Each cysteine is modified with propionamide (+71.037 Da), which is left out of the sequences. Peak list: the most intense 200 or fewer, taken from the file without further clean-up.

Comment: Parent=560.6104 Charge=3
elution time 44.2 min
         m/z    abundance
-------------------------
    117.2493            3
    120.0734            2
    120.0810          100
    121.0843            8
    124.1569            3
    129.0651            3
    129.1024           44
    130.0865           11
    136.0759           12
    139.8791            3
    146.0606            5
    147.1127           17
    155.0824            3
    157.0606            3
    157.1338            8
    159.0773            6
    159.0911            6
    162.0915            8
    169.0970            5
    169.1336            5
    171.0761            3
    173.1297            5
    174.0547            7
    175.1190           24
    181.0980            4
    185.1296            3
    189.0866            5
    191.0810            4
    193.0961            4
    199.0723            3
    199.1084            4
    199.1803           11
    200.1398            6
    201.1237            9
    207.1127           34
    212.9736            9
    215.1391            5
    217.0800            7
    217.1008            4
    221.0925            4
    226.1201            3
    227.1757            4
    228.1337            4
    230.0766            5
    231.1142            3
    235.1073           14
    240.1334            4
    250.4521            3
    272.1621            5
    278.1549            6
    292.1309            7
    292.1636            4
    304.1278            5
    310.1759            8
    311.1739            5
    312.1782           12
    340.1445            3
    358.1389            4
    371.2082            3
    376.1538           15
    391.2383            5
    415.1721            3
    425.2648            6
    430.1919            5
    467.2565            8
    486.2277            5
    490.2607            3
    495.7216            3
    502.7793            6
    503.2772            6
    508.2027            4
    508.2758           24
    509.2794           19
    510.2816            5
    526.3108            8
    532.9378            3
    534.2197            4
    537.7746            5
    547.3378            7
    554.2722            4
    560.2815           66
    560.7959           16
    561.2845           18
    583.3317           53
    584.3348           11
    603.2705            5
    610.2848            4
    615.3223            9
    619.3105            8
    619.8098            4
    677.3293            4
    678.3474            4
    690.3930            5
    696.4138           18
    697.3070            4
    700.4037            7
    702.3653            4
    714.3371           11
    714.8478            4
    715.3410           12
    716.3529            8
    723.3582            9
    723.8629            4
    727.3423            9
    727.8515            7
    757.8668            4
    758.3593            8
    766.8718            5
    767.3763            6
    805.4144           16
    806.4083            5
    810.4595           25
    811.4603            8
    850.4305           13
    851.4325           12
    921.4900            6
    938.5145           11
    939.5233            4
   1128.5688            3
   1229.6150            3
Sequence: FSSETW(kyn)QNLGTLHR (good)
Modified residues: oxidation to kynurenine on W6
Theoretical neutral mass: 1678.8063 Da
Precursor mass error: +1.8 ppm
Share of listed intensity explained: 43%
Bond coverage: 12 of 13
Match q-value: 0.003
Protein: Putative protein-lysine deacylase ABHD14B (ABHD14B, A7YY28)
Organism: Bos taurus
Observed mass: 1678.809 Da
Stretches of unproven order: S3-E4
Peak labels: y1 at 175.1190, y2 at 312.1782, y3 at 425.2648, y4 at 526.3108, y5 at 583.3317, y5^2+ at 292.1636, y6 at 696.4138, y7 at 810.4595, y8 at 938.5145, y9 at 1128.5688, y10 at 1229.6150, y10^2+ at 615.3223, y12^2+ at 723.3582, y13^2+ at 766.8718, b2 at 235.1073, y8-NH3 at 921.4900, y12-NH3^2+ at 714.8478, y13-H2O^2+ at 757.8668, y13-NH3^2+ at 758.3593, b2-H2O at 217.1008, b3-H2O at 304.1278, b5-H2O at 534.2197, a2 at 207.1127, internal-GT at 159.0773, internal-SE-CO at 189.0866, internal-SE-H2O at 199.0723, internal-NL-CO at 200.1398, internal-TL at 215.1391, internal-SE at 217.0800, internal-NL at 228.1337, internal-LGT at 272.1621, internal-TW(kyn) at 292.1309, internal-SETW(kyn) at 508.2027, immonium F at 120.0810, immonium W at 159.0911, immonium F 13C at 121.0843, y5 13C at 584.3348, y12^2+ 13C at 723.8629, y13^2+ 13C at 767.3763, y7 13C at 811.4603, y8 13C at 939.5233

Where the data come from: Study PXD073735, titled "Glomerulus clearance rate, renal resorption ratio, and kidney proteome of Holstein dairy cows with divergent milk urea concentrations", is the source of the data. Taxonomy: Bos taurus. Sample conditions: strain: German Holstein; material: kidney cortex and medulla; medium: total mixed ration, 15% crude protein. Protease for the digest: trypsin. Mass spectrometer: Q Exactive HF.